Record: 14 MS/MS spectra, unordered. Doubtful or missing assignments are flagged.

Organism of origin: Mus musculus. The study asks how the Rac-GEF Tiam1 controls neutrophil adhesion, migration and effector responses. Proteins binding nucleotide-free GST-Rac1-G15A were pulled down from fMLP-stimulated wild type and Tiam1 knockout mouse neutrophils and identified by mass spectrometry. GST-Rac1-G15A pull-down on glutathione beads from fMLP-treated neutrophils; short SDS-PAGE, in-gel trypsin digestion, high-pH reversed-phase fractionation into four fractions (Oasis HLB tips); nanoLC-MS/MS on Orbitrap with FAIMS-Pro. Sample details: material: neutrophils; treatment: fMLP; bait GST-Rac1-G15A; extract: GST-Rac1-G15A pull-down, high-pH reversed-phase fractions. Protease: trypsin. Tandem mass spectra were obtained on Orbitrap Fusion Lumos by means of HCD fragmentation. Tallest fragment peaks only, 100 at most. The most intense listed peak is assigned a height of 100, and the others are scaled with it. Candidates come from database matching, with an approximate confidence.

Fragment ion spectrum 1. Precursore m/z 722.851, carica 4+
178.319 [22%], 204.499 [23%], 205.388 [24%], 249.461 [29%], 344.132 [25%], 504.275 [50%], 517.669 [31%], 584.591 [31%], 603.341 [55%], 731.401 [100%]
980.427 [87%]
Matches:
  VPDGVSDIKEEVEM[Oxidation]NWDVVQVLSER	about even, 60%
  something else	about even, 40%
Peaks accounted for: 504.275 [y4], 603.341 [y5], 731.401 [y6], 980.427 [b17²⁺]

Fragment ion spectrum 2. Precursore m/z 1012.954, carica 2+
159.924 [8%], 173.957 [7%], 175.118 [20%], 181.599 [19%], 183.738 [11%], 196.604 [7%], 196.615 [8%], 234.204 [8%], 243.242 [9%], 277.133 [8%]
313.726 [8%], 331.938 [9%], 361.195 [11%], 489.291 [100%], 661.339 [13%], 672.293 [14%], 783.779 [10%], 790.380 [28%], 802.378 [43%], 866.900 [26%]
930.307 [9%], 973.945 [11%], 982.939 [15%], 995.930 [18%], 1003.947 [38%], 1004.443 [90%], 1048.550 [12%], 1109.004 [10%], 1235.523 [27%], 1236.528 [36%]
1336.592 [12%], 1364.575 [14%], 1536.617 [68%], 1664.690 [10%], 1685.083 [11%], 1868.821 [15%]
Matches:
  YEEHLYERDEGDKWR	almost certain, 99%
Peaks accounted for: 175.118 [y1], 361.195 [y2], 489.291 [y3], 661.339 [y5], 790.380 [y6], 802.378 [y12²⁺], 866.900 [y13²⁺], 672.293 [b5], 1235.523 [b9], 1364.575 [b10], 1536.617 [b12], 1664.690 [b13], 1336.592 [y10-NH3], 1003.947 [parent-H2O²⁺], 1004.443 [parent-NH3²⁺], 1236.528 [b9 M+1]

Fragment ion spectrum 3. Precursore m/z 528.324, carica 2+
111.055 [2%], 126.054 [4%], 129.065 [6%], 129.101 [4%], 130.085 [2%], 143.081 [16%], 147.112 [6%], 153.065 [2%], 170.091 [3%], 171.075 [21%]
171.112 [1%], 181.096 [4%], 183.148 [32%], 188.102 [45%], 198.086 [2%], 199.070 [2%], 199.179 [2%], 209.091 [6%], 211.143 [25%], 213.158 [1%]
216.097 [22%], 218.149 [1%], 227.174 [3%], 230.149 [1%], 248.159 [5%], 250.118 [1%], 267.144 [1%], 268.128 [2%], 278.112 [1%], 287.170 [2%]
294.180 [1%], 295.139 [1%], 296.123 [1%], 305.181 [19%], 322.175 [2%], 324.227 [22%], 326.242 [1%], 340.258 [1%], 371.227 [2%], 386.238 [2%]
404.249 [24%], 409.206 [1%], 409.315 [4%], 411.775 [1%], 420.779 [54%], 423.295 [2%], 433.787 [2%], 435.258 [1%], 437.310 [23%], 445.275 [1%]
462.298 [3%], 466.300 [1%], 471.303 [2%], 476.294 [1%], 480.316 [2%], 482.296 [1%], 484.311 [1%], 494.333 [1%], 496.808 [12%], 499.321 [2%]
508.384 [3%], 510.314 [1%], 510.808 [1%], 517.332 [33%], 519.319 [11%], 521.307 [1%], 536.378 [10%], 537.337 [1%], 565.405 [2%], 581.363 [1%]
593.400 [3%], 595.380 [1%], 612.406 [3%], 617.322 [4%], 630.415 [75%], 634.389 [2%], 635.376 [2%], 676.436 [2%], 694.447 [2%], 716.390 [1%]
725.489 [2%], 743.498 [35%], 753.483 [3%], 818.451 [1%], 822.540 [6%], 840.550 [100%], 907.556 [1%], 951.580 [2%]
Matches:
  QSPLLKLEK	about even, 45%
  QSPLKLLEK	less likely, 30%
  something else	less likely, 25%
Peaks accounted for, assuming the first: 147.112 [y1], 517.332 [y4], 630.415 [y5], 743.498 [y6], 840.550 [y7], 420.779 [y7²⁺], 216.097 [b2], 129.101 [y1-H2O], 130.085 [y1-NH3], 371.227 [y3-H2O], 499.321 [y4-H2O], 612.406 [y5-H2O], 725.489 [y6-H2O], 822.540 [y7-H2O], 411.775 [y7-H2O²⁺], 198.086 [b2-H2O], 199.070 [b2-NH3], 295.139 [b3-H2O], 296.123 [b3-NH3], 409.206 [b4-NH3], 521.307 [b5-H2O], 188.102 [a2], 519.319 [parent-H2O²⁺], 183.148 [int PL-CO], 199.179 [int LL-CO], 211.143 [int PL], 227.174 [int LL], 324.227 [int PLL], 484.311 [int LKLE], 565.405 [int PLLKL], 694.447 [int PLLKLE]

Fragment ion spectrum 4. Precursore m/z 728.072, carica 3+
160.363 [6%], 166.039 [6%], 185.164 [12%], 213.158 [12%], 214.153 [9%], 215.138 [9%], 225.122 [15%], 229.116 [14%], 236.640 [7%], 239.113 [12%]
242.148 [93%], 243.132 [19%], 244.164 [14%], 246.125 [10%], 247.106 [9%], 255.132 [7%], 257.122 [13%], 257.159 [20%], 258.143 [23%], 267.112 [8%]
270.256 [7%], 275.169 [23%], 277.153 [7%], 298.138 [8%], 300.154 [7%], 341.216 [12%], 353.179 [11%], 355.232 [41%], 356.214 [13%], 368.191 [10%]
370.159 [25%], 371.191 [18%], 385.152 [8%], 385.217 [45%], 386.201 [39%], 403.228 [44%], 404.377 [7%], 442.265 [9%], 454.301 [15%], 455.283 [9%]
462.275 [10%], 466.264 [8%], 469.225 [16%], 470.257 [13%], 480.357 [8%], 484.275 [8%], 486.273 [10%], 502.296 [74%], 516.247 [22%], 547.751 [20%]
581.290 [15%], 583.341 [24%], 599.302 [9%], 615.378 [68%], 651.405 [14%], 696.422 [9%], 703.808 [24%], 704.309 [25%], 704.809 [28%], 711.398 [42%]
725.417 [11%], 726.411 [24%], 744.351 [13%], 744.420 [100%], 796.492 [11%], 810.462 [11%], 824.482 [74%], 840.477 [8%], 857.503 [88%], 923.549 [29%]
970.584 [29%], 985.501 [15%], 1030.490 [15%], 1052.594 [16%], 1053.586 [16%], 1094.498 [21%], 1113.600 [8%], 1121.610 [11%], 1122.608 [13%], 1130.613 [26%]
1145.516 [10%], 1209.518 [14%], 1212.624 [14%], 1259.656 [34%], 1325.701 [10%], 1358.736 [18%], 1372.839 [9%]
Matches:
  LQLVEAGLVEC[Carbamidomethyl]LLEIVQQK	almost certain, 99%
Peaks accounted for: 275.169 [y2], 403.228 [y3], 502.296 [y4], 615.378 [y5], 744.420 [y6], 857.503 [y7], 970.584 [y8], 1130.613 [y9], 1259.656 [y10], 1358.736 [y11], 242.148 [b2], 355.232 [b3], 454.301 [b4], 583.341 [b5], 711.398 [b7], 824.482 [b8], 923.549 [b9], 1052.594 [b10], 1212.624 [b11], 1325.701 [b12], 257.159 [y2-H2O], 258.143 [y2-NH3], 385.217 [y3-H2O], 386.201 [y3-NH3], 726.411 [y6-H2O], 840.477 [y7-NH3], 1113.600 [y9-NH3], 225.122 [b2-NH3], 214.153 [a2], 796.492 [a8], 185.164 [int LV-CO], 213.158 [int LV], 215.138 [int LE-CO], 229.116 [int VE], 243.132 [int LE], 257.122 [int QQ], 300.154 [int VEA], 341.216 [int QLV], 356.214 [int LLE], 371.191 [int EAGL], 455.283 [int LEIV], 470.257 [int QLVE], 516.247 [int EC[Carbamidomethyl]LL]

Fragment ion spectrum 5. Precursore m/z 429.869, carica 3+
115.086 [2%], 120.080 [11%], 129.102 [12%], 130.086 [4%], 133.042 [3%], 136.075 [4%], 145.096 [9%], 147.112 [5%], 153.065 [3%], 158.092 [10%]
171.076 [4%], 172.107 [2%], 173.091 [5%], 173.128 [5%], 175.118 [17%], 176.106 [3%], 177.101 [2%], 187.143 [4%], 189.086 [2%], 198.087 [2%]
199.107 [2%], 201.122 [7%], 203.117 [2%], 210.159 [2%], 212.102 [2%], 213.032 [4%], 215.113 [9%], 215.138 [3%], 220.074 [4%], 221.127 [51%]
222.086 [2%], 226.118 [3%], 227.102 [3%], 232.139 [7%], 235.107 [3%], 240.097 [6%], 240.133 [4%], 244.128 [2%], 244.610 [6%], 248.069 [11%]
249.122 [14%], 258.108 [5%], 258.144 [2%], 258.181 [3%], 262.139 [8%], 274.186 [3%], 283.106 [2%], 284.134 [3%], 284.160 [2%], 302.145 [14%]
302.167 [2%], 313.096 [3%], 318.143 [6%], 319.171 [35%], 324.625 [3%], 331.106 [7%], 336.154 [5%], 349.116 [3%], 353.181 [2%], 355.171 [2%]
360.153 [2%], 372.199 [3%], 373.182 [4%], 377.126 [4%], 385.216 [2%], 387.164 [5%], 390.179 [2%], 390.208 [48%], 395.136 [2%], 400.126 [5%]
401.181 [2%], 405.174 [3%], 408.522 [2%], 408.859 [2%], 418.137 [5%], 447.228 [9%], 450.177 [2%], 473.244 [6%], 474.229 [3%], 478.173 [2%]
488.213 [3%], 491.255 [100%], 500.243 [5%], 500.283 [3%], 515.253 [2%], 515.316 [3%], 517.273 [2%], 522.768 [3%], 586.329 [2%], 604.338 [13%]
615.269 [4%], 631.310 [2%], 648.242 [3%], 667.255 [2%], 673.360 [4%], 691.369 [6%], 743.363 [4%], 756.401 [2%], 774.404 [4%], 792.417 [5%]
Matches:
  TFSC[Carbamidomethyl]TSITASGR	almost certain, 99%
Peaks accounted for: 175.118 [y1], 232.139 [y2], 319.171 [y3], 390.208 [y4], 491.255 [y5], 604.338 [y6], 691.369 [y7], 792.417 [y8], 249.122 [b2], 336.154 [b3], 158.092 [y1-NH3], 215.113 [y2-NH3], 302.145 [y3-NH3], 372.199 [y4-H2O], 373.182 [y4-NH3], 473.244 [y5-H2O], 474.229 [y5-NH3], 586.329 [y6-H2O], 673.360 [y7-H2O], 774.404 [y8-H2O], 318.143 [b3-H2O], 478.173 [b4-H2O], 221.127 [a2], 145.096 [int TA-CO], 171.076 [int TS-H2O], 173.091 [int TA], 173.128 [int SI-CO], 187.143 [int IT-CO], 189.086 [int TS], 201.122 [int SI], 215.138 [int IT], 220.074 [int SC[Carbamidomethyl]-CO], 235.107 [int FS], 248.069 [int SC[Carbamidomethyl]], 284.160 [int TSI-H2O], 302.167 [int TSI], 331.106 [int SC[Carbamidomethyl]T-H2O], 349.116 [int SC[Carbamidomethyl]T], 377.126 [int FSC[Carbamidomethyl]-H2O], 395.136 [int FSC[Carbamidomethyl]], 120.080 [imm(F)], 133.042 [imm(C(cam))]

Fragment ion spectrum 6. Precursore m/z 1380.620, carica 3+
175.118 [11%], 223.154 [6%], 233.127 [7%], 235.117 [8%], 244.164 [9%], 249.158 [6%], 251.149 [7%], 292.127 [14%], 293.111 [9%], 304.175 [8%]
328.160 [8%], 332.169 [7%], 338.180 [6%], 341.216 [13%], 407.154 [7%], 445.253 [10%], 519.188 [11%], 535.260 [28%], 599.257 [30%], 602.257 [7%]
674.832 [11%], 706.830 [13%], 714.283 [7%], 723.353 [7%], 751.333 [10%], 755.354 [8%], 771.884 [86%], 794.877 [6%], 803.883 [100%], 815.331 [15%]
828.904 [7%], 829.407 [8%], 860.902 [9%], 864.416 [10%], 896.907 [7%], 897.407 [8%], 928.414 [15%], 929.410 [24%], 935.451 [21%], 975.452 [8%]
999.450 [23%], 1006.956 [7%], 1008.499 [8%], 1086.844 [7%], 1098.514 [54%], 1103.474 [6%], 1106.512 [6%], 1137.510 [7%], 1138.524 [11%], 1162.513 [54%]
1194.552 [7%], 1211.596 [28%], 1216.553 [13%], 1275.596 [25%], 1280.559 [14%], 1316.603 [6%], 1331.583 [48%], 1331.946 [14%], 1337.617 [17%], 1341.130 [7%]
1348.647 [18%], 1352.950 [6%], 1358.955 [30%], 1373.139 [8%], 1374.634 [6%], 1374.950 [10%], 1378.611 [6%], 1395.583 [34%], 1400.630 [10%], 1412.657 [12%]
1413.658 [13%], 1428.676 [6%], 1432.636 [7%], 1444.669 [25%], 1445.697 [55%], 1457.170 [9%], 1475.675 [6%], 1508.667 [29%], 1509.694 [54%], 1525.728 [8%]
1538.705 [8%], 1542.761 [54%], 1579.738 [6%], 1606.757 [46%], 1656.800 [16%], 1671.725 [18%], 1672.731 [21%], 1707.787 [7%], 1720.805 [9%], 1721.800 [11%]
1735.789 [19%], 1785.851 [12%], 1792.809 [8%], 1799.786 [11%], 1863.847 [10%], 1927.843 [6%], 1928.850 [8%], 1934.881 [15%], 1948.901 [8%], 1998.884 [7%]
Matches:
  QMPYFTDREIDLYQGAAQYENPPHIYALTDNM[Oxidation]YR	highly likely, 90%
Peaks accounted for: 175.118 [y1], 338.180 [y2], 599.257 [y4], 714.283 [y5], 815.331 [y6], 928.414 [y7], 999.450 [y8], 1162.513 [y9], 1275.596 [y10], 1412.657 [y11], 706.830 [y11²⁺], 1606.757 [y13], 803.883 [y13²⁺], 1720.805 [y14], 860.902 [y14²⁺], 1006.956 [y16²⁺], 1106.512 [y18²⁺], 1509.694 [b12], 755.354 [b12²⁺], 535.260 [y4-CH4SO], 751.333 [y6-CH4SO], 864.416 [y7-CH4SO], 935.451 [y8-CH4SO], 1098.514 [y9-CH4SO], 1211.596 [y10-CH4SO], 1348.647 [y11-CH4SO], 674.832 [y11-CH4SO²⁺], 1542.761 [y13-CH4SO], 771.884 [y13-CH4SO²⁺], 794.877 [y13-H2O²⁺], 1656.800 [y14-CH4SO], 828.904 [y14-CH4SO²⁺], 1785.851 [y15-CH4SO], 1948.901 [y16-CH4SO], 1378.611 [b11-H2O], 1137.510 [b19-NH3²⁺], 1374.634 [parent-H2O³⁺], 1374.950 [parent-NH3³⁺], 328.160 [int QGAA], 332.169 [int PPH], 407.154 [int YEN], 445.253 [int PPHI], 829.407 [y14-CH4SO²⁺ M+1], 1413.658 [y11 M+1], 1721.800 [y14 M+1]

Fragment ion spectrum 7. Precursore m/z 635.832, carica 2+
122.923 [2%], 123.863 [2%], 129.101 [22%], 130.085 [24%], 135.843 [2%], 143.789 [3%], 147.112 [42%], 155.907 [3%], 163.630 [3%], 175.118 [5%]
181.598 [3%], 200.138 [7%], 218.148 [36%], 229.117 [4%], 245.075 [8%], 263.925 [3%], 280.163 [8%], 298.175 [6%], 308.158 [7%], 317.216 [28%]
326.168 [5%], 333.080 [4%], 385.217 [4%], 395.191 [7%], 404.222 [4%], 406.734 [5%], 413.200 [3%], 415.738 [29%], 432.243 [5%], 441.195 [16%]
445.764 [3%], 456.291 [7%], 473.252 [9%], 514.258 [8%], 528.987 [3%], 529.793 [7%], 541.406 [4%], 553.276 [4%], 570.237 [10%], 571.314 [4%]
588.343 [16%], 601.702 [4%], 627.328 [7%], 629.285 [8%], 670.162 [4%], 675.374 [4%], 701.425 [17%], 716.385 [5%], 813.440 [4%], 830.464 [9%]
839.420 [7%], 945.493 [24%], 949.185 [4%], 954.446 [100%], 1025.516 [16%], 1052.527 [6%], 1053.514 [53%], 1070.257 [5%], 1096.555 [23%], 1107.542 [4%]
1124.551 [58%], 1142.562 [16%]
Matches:
  [Gln->pyro-Glu]-QTLDELRDVAK	almost certain, 99%
Peaks accounted for: 147.112 [y1], 218.148 [y2], 317.216 [y3], 432.243 [y4], 588.343 [y5], 701.425 [y6], 830.464 [y7], 415.738 [y7²⁺], 945.493 [y8], 473.252 [y8²⁺], 529.793 [y9²⁺], 326.168 [b3], 441.195 [b4], 570.237 [b5], 839.420 [b7], 954.446 [b8], 1053.514 [b9], 1124.551 [b10], 129.101 [y1-H2O], 130.085 [y1-NH3], 200.138 [y2-H2O], 571.314 [y5-NH3], 813.440 [y7-NH3], 406.734 [y7-H2O²⁺], 308.158 [b3-H2O], 298.175 [a3], 413.200 [a4], 1025.516 [a9], 1096.555 [a10], 229.117 [int LD], 245.075 [int DE], 385.217 [int LRD], 514.258 [int DELR]

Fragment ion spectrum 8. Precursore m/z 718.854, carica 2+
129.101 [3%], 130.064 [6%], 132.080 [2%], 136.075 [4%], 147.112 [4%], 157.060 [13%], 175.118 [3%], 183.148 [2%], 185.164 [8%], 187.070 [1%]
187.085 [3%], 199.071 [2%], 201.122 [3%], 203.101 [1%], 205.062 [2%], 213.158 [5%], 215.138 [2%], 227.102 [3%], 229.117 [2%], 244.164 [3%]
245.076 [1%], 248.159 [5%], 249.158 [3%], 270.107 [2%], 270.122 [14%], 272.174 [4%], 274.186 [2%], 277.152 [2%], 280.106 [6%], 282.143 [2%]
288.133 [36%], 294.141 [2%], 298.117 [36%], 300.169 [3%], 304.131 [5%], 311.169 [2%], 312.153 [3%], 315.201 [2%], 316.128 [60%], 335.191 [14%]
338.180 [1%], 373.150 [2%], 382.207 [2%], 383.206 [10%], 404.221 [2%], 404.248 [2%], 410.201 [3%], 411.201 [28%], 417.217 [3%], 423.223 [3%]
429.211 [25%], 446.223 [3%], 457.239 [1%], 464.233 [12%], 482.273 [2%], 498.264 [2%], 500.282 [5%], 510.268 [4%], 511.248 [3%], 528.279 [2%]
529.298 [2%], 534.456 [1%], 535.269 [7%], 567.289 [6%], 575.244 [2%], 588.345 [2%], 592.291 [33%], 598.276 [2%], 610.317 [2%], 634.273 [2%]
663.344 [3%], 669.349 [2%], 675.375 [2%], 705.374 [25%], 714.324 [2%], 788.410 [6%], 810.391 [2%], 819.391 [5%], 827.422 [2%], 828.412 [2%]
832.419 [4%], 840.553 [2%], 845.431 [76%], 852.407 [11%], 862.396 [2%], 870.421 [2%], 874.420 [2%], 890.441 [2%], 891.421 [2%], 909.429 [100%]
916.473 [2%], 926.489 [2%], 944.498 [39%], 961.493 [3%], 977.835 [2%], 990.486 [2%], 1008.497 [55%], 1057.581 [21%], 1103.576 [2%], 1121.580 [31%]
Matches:
  EWLVGM[Oxidation]LGAESTK	almost certain, 99%
Peaks accounted for: 147.112 [y1], 248.159 [y2], 335.191 [y3], 464.233 [y4], 535.269 [y5], 592.291 [y6], 705.374 [y7], 852.407 [y8], 909.429 [y9], 1008.497 [y10], 1121.580 [y11], 316.128 [b2], 429.211 [b3], 528.279 [b4], 129.101 [y1-H2O], 446.223 [y4-H2O], 788.410 [y8-CH4SO], 845.431 [y9-CH4SO], 891.421 [y9-H2O], 944.498 [y10-CH4SO], 990.486 [y10-H2O], 1057.581 [y11-CH4SO], 1103.576 [y11-H2O], 298.117 [b2-H2O], 411.201 [b3-H2O], 510.268 [b4-H2O], 567.289 [b5-H2O], 714.324 [b6-H2O], 288.133 [a2], 500.282 [a4], 185.164 [int LV-CO], 205.062 [int GM[Oxidation]], 213.158 [int LV], 272.174 [int WL-CO], 300.169 [int WL], 304.131 [int VGM[Oxidation]], 417.217 [int LVGM[Oxidation]]

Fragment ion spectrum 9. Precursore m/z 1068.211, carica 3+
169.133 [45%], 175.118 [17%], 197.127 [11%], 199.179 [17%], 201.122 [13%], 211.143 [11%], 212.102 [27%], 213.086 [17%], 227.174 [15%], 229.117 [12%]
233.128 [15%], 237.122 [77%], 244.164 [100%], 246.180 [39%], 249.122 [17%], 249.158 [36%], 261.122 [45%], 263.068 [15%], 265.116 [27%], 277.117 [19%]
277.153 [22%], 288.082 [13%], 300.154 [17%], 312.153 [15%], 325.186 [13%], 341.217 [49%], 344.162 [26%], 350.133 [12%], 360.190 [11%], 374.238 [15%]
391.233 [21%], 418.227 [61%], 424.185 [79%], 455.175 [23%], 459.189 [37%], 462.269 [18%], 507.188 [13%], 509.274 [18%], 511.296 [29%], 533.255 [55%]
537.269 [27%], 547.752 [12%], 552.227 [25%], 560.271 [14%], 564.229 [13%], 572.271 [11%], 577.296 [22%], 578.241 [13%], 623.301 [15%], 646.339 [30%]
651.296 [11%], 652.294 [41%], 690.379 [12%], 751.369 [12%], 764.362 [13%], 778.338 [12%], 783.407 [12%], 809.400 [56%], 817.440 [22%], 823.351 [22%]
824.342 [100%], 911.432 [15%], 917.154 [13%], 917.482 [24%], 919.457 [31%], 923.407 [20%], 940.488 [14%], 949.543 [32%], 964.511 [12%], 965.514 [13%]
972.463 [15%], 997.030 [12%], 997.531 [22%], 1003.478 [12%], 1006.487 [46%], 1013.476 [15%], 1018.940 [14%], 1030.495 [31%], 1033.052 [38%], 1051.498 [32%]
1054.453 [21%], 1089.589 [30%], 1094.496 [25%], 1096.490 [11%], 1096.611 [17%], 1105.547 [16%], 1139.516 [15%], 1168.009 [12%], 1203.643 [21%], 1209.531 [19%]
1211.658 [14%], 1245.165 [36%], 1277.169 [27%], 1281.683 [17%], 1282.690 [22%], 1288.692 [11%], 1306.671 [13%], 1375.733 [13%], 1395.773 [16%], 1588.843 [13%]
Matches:
  [Gln->pyro-Glu]-QDLDPVM[Oxidation]DLLALYQGHLANFPDIIHVQK	highly likely, 90%
Peaks accounted for: 374.238 [y3], 511.296 [y4], 949.543 [y8], 1096.611 [y9], 1281.683 [y11], 1588.843 [y14], 940.488 [y16²⁺], 997.030 [y17²⁺], 455.175 [b4], 552.227 [b5], 651.296 [b6], 1139.516 [b10], 312.153 [a3], 623.301 [a6], 997.531 [y17²⁺ M+1], 1282.690 [y11 M+1]

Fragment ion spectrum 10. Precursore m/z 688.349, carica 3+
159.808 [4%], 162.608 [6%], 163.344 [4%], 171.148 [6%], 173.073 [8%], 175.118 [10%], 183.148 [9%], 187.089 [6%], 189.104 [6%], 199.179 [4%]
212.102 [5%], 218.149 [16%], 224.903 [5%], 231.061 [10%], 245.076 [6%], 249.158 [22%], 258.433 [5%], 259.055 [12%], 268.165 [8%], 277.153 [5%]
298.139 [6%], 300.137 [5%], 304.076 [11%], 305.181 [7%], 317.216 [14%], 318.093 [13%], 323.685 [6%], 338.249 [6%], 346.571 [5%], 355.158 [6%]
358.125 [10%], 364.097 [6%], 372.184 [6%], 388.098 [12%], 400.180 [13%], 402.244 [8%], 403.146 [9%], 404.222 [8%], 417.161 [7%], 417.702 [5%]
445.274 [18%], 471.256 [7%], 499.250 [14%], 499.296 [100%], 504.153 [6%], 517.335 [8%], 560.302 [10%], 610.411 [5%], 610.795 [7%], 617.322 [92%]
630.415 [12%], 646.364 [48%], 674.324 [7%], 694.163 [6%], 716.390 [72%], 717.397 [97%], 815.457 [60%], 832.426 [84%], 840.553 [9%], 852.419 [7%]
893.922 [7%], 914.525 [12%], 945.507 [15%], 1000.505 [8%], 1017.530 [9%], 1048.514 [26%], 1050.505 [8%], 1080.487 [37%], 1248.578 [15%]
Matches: not identified

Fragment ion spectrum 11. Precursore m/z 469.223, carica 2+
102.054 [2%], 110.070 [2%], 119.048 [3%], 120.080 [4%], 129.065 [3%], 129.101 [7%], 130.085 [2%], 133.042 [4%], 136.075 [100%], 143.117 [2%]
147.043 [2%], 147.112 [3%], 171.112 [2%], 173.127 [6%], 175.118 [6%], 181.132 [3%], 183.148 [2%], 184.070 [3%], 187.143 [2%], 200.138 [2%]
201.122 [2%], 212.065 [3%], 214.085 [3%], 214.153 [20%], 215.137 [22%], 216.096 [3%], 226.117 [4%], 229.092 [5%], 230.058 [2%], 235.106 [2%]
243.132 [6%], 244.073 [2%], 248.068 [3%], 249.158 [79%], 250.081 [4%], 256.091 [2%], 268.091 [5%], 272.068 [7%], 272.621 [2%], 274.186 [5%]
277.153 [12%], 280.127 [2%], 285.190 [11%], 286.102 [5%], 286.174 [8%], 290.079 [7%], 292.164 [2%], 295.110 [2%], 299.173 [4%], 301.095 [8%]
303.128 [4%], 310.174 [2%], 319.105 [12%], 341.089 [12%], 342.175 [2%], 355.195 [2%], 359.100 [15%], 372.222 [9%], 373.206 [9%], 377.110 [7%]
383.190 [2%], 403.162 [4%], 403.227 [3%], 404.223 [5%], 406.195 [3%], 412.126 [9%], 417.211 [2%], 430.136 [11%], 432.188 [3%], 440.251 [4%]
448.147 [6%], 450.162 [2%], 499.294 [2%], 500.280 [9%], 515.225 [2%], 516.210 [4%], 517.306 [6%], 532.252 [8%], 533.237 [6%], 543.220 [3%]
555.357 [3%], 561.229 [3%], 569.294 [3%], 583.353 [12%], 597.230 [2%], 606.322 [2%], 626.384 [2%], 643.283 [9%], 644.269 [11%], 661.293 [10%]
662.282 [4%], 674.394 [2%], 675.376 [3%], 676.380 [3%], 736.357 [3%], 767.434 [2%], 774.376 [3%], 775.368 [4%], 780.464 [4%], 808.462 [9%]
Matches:
  YLEQPC[Carbamidomethyl]K	less likely, 35%
  something else	more likely than not, 65%
Peaks accounted for: 147.112 [y1], 532.252 [y4], 661.293 [y5], 774.376 [y6], 277.153 [b2], 406.195 [b3], 129.101 [y1-H2O], 130.085 [y1-NH3], 515.225 [y4-NH3], 643.283 [y5-H2O], 644.269 [y5-NH3], 249.158 [a2], 102.054 [imm(E)], 133.042 [imm(C(cam))], 136.075 [imm(Y)]

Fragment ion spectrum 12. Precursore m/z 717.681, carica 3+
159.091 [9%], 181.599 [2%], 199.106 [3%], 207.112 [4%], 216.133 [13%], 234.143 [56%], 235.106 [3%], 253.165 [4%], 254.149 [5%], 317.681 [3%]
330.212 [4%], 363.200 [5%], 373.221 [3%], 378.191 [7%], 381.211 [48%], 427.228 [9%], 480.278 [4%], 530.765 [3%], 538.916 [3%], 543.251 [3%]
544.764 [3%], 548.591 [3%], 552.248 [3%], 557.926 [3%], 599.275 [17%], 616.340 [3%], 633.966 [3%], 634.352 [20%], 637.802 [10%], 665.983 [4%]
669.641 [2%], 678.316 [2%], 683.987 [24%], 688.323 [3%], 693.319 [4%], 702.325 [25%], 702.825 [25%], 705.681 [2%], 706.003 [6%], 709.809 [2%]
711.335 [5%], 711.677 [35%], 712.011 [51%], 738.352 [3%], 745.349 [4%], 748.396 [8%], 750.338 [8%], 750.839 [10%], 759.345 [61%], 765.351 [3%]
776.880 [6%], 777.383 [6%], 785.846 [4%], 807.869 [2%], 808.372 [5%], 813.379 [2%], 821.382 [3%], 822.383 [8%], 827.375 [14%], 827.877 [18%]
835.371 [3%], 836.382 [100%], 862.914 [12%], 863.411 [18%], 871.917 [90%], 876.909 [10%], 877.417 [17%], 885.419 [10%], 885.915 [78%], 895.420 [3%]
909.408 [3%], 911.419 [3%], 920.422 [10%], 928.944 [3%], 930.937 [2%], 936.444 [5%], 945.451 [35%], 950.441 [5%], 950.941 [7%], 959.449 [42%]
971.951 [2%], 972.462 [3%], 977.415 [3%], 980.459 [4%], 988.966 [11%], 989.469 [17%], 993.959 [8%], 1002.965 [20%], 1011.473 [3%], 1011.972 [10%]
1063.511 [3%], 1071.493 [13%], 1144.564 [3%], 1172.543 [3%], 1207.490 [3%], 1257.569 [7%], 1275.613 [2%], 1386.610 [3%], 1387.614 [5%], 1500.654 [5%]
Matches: not identified

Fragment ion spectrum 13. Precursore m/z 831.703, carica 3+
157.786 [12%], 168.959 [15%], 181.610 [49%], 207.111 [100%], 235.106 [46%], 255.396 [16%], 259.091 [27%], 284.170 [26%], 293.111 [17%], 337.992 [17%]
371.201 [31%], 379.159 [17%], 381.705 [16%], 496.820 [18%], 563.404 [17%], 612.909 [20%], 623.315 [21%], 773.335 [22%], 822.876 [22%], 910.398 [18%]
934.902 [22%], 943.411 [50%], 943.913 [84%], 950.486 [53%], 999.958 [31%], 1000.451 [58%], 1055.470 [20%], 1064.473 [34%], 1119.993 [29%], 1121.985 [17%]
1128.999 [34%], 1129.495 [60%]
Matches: unknown

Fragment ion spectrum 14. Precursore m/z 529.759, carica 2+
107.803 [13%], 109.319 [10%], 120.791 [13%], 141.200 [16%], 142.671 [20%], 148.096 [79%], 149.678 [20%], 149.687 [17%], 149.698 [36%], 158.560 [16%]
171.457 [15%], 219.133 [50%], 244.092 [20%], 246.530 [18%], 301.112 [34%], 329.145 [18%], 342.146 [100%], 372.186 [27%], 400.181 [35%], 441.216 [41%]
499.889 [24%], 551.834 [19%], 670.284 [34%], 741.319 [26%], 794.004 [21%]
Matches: no confident match